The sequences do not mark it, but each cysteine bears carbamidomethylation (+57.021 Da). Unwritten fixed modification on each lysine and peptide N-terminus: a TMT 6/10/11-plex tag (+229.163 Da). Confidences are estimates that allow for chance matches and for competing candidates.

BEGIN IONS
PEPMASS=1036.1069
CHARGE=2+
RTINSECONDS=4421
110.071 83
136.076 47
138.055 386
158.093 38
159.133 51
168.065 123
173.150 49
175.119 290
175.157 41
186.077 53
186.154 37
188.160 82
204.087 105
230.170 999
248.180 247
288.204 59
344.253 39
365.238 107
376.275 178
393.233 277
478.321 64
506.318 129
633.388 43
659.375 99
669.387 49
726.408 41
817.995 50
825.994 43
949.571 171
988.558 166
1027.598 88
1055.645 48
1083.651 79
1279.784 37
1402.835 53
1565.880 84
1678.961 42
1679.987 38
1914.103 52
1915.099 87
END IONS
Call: YIYGKPVQGVAYVR - secure
Mods: only the fixed ones
Intensity explained: 56%
Backbone bonds with an ion: 8 of 13
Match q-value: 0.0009
Precursor neutral mass: 2070.199 Da
Peak labels: imm. Y (136.076); y1-NH3 (158.093); y1 (175.119); whole tag (230.170); a1 (365.238); b1 (393.233); a2 (478.321); b2 (506.318); b3 (669.387); b4 (726.408); b11^2 (817.995); y9 (988.558); precursor-NH3^2 (1027.598); b5 (1083.651); b7 (1279.784); y11 (1402.835); y12 (1565.880); y13 (1678.961)

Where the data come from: Organism of origin: Bos taurus. Conditions of this sample: material: serum. Digestion enzyme: trypsin. Acquisition instrument: Q Exactive.